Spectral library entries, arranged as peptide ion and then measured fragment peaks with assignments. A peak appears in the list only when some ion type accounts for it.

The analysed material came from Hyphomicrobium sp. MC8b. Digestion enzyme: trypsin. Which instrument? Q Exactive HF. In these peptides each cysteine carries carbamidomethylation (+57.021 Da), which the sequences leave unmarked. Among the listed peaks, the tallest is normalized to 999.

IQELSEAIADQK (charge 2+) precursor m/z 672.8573
102.055, 413 immonium E
129.102, 919 y_1-H2O
130.086, 147 y_1-NH3
147.112, 180 y_1
225.123, 579 b_2-NH3
242.150, 999 b_2
257.159, 447 y_2-H2O
258.144, 704 y_2-NH3
275.171, 446 y_2
371.191, 556 b_3
390.199, 227 y_3
461.237, 789 y_4
645.358, 209 y_6
861.427, 470 y_8
1103.549, 201 y_10
How sure: secure